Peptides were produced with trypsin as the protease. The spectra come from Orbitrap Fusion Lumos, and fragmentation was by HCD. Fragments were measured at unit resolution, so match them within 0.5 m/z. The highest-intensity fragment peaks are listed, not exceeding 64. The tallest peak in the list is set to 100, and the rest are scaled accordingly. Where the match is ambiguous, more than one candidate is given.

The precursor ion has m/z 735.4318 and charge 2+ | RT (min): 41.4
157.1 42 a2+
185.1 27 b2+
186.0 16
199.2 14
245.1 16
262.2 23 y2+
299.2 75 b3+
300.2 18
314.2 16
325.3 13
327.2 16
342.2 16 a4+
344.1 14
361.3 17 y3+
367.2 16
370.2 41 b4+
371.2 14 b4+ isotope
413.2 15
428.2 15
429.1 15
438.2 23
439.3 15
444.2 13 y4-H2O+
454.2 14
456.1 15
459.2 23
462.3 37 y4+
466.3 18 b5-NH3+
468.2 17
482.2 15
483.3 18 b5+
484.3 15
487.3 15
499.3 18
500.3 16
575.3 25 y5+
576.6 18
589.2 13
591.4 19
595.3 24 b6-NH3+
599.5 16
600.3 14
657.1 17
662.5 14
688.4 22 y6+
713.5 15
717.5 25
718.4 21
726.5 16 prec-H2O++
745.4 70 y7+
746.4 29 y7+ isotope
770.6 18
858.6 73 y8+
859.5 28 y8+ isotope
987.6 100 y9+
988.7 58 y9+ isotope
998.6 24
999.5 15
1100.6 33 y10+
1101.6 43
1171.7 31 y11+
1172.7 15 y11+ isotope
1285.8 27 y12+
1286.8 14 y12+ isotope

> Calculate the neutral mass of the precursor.
A neutral mass of 1468.849 Da follows from (m/z − 1.00728) × 2.

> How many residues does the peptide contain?
14 residues long.

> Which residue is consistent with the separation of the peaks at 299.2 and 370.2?
Spacing 71.0 -> alanine (A), residue mass 71.0.

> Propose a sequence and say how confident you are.
ALNALELGILTVDK, confident

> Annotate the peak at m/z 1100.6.
Identity of m/z 1100.6: y10+ - the last 10 residues (LELGILTVDK), charge 1+.